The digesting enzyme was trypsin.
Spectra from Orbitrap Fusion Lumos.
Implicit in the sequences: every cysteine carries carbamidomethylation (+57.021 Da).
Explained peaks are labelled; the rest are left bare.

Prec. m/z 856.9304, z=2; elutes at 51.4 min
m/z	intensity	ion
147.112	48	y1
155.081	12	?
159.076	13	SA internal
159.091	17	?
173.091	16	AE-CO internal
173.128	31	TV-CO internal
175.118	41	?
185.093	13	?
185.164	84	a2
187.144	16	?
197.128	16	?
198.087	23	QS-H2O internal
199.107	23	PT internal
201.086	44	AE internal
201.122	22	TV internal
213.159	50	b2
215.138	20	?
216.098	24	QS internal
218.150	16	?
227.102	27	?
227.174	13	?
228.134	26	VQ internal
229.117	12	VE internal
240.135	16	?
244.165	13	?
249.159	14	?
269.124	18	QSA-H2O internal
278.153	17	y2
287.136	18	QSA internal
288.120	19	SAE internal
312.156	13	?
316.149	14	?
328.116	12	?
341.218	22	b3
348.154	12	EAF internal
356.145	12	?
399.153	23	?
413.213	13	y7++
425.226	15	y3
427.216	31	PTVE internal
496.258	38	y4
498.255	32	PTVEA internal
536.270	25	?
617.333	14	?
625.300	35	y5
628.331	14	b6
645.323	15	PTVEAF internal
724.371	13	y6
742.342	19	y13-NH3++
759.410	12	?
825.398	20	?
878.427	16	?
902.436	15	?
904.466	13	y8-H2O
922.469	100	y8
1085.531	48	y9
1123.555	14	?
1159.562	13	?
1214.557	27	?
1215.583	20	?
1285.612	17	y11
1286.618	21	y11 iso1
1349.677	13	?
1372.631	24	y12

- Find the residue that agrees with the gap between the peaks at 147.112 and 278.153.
  Spacing 131.041 -> methionine (M), residue mass 131.040.

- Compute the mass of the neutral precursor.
  M = (m/z − 1.00728) × 2 = 1711.846 Da.

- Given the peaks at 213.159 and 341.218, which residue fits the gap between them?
  The spacing of 128.059 matches glutamine (Q), whose residue mass is 128.059.

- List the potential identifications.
  LVQSAEYPTVEAFMK (prob. 0.99)

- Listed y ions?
  y1, y2, y3, y4, y5, y6, y7, y8, y9, y11 and y12.

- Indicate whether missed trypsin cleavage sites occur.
  Missed sites: 0.

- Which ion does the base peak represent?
  m/z 922.469 is assigned as y8, that is, the last 8 residues (PTVEAFMK), charge 1+.

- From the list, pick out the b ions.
  b2, b3 and b6.